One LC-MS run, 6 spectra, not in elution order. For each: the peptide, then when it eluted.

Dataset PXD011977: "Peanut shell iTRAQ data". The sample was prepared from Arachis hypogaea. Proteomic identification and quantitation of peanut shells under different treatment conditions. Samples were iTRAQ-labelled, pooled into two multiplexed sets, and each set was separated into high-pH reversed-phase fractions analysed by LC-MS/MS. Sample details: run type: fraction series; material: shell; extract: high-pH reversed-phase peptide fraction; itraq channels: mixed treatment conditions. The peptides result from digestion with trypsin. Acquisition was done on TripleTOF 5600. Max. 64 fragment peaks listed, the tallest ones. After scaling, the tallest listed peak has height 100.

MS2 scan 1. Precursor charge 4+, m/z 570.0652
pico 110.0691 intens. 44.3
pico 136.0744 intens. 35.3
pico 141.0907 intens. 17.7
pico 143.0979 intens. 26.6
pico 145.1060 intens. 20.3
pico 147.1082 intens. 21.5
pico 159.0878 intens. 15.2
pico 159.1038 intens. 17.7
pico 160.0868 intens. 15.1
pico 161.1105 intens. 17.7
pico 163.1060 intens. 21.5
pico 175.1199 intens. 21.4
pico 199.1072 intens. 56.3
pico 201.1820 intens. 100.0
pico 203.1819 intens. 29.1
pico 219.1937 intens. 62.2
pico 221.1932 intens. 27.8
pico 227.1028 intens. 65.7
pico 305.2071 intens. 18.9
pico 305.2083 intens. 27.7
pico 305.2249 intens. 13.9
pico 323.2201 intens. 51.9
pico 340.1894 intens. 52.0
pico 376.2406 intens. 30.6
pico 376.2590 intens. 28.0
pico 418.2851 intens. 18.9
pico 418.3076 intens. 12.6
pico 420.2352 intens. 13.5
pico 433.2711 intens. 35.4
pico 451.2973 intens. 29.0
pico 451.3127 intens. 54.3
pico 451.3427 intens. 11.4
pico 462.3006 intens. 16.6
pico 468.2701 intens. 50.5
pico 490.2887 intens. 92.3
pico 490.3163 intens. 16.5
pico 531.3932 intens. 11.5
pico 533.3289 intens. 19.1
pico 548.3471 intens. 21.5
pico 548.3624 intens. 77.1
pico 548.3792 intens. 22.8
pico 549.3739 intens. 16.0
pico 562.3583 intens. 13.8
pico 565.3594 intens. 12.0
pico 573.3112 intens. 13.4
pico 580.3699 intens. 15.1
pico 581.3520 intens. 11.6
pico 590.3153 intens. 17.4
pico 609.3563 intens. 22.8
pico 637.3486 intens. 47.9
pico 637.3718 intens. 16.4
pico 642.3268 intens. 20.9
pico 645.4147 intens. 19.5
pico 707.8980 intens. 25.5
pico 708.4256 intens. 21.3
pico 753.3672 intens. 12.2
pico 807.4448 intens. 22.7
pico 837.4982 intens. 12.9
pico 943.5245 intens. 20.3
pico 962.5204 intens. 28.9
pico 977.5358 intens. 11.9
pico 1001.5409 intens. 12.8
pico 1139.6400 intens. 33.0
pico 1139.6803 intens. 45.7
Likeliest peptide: [iTRAQ8plex]-AGGFPEPELIHYNPK[iTRAQ8plex] (prob. 0.99)
Fragment ions: 110.0691 (Imm-H), 136.0744 (Imm-Y), 305.2083 (cleaved tag), 376.2406 (b(1)), 433.2711 (b(2)), 451.3127 (y(1)), 462.3006 (a(3)), 490.2887 (b(3)), 548.3792 (y(2)), 637.3718 (b(4)), 707.8980 (y(9)^2), 962.5204 (y(5))
Recorded at 23.4 min

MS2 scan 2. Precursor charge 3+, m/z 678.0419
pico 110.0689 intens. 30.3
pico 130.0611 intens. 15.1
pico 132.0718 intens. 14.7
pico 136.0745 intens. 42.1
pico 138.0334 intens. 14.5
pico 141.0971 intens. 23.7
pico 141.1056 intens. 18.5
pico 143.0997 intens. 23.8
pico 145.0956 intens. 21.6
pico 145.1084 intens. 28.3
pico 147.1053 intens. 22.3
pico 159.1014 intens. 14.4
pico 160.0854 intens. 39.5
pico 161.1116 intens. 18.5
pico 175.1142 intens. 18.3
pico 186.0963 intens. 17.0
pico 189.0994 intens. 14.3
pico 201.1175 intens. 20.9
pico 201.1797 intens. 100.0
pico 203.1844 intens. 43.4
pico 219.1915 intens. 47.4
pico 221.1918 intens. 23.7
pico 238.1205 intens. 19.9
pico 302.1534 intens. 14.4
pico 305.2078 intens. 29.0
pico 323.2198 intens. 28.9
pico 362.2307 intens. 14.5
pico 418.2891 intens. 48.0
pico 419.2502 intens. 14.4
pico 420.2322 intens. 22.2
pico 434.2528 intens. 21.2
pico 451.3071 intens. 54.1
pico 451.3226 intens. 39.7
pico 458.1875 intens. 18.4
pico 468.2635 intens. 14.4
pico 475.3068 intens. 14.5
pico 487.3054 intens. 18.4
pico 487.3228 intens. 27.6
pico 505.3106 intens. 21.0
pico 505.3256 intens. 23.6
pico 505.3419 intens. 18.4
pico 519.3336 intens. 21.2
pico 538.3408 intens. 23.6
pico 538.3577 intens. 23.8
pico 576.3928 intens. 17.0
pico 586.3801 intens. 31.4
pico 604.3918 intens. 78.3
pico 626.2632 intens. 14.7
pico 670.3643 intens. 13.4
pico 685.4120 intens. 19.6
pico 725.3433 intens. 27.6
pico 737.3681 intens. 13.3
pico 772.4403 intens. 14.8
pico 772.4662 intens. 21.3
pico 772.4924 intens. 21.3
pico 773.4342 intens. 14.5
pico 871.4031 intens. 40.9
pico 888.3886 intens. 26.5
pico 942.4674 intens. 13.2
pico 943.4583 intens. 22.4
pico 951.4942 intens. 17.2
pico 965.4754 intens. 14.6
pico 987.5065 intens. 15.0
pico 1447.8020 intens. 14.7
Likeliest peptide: [iTRAQ8plex]-LSVPASSDQASFSK[iTRAQ8plex] (prob. 0.99)
Fragment ions: 305.2078 (cleaved tag), 418.2891 (b(1)), 451.3226 (y(1)), 458.1875 (int. PASSD), 487.3228 (b(2)-H2O), 505.3256 (b(2)), 538.3577 (y(2)), 576.3928 (a(3)), 586.3801 (b(3)-H2O), 604.3918 (b(3)), 685.4120 (y(3)), 772.4403 (y(4)), 772.4924 (b(5))
Recorded at 17.0 min

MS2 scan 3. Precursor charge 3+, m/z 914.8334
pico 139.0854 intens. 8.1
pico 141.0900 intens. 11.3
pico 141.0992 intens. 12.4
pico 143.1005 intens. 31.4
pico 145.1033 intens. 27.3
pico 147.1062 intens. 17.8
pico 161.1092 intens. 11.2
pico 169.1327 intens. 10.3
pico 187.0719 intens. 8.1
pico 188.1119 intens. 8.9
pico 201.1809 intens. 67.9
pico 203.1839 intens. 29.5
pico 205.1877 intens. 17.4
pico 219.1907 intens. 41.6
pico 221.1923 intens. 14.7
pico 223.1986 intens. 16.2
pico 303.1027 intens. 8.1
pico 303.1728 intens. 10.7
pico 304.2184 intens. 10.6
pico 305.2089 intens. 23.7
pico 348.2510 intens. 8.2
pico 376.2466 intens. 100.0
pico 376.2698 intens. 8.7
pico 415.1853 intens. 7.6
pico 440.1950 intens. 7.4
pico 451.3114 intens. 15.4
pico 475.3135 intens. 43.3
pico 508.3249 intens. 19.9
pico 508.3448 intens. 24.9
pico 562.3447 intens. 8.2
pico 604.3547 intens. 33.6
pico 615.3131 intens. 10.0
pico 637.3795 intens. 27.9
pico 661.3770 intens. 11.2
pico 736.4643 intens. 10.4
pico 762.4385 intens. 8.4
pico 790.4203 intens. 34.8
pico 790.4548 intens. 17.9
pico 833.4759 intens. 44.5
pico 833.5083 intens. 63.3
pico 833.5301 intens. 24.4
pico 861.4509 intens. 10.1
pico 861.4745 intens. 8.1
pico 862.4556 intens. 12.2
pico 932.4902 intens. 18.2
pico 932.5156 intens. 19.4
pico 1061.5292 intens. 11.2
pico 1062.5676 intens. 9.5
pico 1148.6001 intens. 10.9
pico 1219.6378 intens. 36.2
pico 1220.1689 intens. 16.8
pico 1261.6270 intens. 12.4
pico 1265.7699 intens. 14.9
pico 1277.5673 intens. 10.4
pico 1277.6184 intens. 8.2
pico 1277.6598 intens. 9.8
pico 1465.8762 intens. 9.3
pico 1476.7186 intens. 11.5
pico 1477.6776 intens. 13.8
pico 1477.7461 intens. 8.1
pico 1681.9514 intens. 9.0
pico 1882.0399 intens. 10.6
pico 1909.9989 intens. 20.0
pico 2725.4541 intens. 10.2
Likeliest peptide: [iTRAQ8plex]-AVEGEAAESEAEK[iTRAQ8plex]PVEGK[iTRAQ8plex] (prob. 0.99)
Fragment ions: 187.0719 (int. EG), 305.2089 (cleaved tag), 348.2510 (a(1)), 376.2466 (b(1)), 451.3114 (y(1)), 475.3135 (b(2)), 508.3448 (y(2)), 562.3447 (int. EK[iTRAQ8plex]), 604.3547 (b(3)), 637.3795 (y(3)), 661.3770 (b(4)), 736.4643 (y(4)), 790.4203 (b(5)), 833.5083 (y(5)), 861.4509 (b(6)), 932.4902 (b(7)), 932.5156 (y(12)-H2O^2), 1061.5292 (b(8)), 1277.6184 (b(10)), 1465.8762 (y(8)), 1477.6776 (b(12)), 1681.9514 (y(10)), 1882.0399 (y(12)), 1909.9989 (b(13))
Recorded at 12.0 min

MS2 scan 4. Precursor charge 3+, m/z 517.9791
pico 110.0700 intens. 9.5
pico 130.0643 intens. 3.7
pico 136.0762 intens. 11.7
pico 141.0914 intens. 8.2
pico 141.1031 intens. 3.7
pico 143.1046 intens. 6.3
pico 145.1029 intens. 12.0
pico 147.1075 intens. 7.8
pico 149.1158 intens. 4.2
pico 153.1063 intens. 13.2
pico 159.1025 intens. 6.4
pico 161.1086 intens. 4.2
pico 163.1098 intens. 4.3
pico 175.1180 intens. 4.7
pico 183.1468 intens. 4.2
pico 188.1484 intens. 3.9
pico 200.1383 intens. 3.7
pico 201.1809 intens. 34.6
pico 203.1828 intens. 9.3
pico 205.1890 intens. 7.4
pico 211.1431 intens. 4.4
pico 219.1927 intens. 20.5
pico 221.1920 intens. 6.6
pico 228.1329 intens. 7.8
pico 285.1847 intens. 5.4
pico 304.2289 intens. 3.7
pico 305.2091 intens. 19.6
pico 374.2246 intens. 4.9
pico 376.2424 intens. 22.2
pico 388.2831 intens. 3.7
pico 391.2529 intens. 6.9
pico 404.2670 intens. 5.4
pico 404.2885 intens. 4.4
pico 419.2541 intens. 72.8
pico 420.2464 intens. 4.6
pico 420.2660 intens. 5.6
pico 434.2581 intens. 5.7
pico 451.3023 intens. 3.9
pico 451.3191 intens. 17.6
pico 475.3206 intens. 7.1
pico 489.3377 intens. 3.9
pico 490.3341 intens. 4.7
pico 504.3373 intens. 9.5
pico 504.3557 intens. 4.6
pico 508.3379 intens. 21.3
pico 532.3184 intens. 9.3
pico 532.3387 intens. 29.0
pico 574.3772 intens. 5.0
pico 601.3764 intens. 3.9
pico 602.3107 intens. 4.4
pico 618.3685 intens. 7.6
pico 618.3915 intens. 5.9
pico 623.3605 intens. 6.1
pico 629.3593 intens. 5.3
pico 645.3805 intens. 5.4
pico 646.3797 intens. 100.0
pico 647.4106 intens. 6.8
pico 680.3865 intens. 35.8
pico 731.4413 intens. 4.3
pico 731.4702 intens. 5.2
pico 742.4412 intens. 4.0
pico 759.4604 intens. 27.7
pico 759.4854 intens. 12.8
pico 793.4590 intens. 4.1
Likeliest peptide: [iTRAQ8plex]-NLNLIGDGK[iTRAQ8plex] (prob. 0.99)
Fragment ions: 200.1383 (int. LN-CO), 228.1329 (int. LN), 305.2091 (cleaved tag), 419.2541 (b(1)), 451.3191 (y(1)), 504.3373 (a(2)), 508.3379 (y(2)), 532.3387 (b(2)), 618.3915 (a(3)), 623.3605 (y(3)), 629.3593 (b(3)-NH3), 646.3797 (b(3)), 680.3865 (y(4)), 731.4702 (a(4)), 742.4412 (b(4)-NH3), 759.4604 (b(4))
Recorded at 17.1 min

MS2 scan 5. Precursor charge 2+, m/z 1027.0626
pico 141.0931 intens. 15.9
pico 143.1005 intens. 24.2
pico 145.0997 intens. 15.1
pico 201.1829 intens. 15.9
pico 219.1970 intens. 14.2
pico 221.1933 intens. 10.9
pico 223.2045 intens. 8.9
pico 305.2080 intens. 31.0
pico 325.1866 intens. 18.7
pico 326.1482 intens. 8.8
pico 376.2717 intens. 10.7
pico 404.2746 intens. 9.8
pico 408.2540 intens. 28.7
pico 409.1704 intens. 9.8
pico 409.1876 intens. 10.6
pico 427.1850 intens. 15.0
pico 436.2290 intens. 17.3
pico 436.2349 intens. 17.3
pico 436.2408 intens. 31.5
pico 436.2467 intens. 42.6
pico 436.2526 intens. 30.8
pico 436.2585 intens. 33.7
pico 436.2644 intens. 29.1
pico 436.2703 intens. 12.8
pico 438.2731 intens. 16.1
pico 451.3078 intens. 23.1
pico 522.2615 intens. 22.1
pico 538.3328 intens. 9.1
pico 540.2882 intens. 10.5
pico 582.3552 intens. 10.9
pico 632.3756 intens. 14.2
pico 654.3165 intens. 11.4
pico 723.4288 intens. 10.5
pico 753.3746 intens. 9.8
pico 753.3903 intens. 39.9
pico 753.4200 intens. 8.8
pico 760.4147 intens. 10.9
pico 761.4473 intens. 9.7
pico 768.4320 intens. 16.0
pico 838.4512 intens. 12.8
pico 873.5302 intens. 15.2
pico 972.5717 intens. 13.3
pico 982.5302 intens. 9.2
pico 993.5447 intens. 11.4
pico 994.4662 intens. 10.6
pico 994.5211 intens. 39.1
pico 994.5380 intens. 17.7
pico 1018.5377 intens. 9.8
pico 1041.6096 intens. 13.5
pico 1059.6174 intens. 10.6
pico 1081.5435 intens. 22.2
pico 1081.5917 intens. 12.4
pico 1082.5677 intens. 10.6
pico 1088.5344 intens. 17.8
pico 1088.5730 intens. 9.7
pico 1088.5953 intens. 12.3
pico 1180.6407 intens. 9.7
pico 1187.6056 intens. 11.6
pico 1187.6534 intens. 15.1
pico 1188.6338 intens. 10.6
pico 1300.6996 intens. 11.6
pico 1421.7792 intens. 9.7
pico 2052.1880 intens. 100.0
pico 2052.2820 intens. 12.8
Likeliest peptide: [iTRAQ8plex]-MPVQLVSPEGEMK[iTRAQ8plex] (prob. 0.99)
Fragment ions: 325.1866 (int. PVQ), 408.2540 (a(1)), 436.2526 (b(1)), 438.2731 (int. PVQL), 582.3552 (y(2)), 632.3756 (b(3)), 768.4320 (y(4)), 873.5302 (b(5)), 972.5717 (b(6)), 994.5211 (y(6)), 1018.5377 (prec-NH3^2), 1041.6096 (b(7)-H2O), 1059.6174 (b(7)), 1081.5435 (y(7)), 1180.6407 (y(8)), 1421.7792 (y(10))
Recorded at 25.1 min

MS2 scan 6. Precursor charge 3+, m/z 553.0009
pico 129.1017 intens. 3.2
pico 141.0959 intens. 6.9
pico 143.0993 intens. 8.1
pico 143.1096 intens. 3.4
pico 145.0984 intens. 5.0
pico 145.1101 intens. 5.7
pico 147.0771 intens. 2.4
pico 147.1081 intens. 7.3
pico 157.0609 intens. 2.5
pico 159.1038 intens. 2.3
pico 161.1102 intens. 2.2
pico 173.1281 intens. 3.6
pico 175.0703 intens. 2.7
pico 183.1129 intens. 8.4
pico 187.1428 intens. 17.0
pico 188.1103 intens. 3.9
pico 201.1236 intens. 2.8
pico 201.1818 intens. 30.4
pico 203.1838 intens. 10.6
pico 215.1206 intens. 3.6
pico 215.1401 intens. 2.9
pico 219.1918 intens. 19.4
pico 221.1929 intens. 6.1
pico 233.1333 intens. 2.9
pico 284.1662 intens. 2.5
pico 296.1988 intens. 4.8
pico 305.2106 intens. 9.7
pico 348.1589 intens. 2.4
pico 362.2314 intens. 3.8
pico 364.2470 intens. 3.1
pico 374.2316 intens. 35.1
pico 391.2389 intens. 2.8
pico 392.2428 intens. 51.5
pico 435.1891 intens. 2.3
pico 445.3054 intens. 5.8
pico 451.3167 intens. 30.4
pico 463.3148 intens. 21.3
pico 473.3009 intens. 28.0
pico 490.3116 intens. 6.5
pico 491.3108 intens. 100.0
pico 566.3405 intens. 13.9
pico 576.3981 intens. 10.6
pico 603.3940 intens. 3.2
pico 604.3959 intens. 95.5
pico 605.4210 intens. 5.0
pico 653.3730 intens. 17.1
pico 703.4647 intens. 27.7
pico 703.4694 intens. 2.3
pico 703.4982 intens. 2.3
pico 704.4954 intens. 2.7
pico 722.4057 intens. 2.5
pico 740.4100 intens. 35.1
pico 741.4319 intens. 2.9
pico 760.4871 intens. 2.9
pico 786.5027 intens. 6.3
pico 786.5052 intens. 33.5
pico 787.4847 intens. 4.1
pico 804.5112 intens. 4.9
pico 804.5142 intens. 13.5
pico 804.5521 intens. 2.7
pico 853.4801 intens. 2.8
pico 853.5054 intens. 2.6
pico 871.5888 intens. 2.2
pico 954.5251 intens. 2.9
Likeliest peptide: [iTRAQ8plex]-SVIVTISSDK[iTRAQ8plex] (prob. 0.99)
Fragment ions: 147.0771 (int. SS-CO), 157.0609 (int. SS-H2O), 173.1281 (int. VT-CO), 175.0703 (int. SS), 183.1129 (int. VT-H2O), 187.1428 (int. TI-CO), 201.1236 (int. VT), 215.1401 (int. TI), 305.2106 (cleaved tag), 364.2470 (a(1)), 392.2428 (b(1)), 451.3167 (y(1)), 463.3148 (a(2)), 473.3009 (b(2)-H2O), 491.3108 (b(2)), 566.3405 (y(2)), 576.3981 (a(3)), 604.3959 (b(3)), 653.3730 (y(3)), 703.4647 (b(4)), 722.4057 (y(4)-H2O), 740.4100 (y(4)), 786.5027 (b(5)-H2O), 804.5142 (b(5)), 853.5054 (y(5)), 954.5251 (y(6))
Recorded at 19.1 min